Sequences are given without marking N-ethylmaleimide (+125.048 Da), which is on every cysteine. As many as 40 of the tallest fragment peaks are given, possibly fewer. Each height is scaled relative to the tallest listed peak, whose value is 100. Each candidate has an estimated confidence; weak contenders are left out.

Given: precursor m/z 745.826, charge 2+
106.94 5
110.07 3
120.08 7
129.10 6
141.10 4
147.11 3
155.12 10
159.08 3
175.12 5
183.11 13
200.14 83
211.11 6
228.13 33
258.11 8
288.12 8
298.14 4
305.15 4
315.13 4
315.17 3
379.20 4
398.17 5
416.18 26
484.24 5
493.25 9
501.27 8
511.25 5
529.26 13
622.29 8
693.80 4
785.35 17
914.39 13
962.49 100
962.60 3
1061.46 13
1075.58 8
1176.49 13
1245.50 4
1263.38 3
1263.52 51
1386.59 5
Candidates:
#1 NLSDFEYENTMK (almost certain)
Modified residues: none
Elemental formula: C64H95N15O24S
Calculated mass: 1489.6395 Da
Intensity explained: 52%
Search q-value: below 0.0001
Protein match: RE14391p (Sec63, Q9VS57)
Location: 425-436
Measured neutral mass: 1489.637 Da
Order not shown by the fragments: N1-L2, T10-M11
Peak assignments:
147.11: y1
379.20: y3
493.25: y4
622.29: y5
785.35: y6
914.39: y7
1061.46: y8
1176.49: y9
1263.52: y10
228.13: b2
315.17: b3
129.10: y1-H2O
1245.50: y10-H2O
211.11: b2-NH3
298.14: b3-NH3
200.14: a2
120.08: Imm-F
Likely also present: TGEQIPVEVAYER/2 at m/z 745.88, with b2 159.08, y1 175.12, b3 288.12, b4 416.18, b5 529.26, y8 962.49, y9 1075.58

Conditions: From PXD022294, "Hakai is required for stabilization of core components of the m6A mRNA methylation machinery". The sample derives from Drosophila melanogaster. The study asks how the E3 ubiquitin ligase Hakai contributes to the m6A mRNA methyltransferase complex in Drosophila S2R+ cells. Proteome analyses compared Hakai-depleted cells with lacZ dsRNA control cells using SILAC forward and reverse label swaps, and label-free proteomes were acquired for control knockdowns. Sample conditions: strain: S2R+; material: cells; genotype: control knockdown (lacZ dsRNA). Peptides were generated by digestion with trypsin. Spectra from Q Exactive Plus, fragmentation method HCD.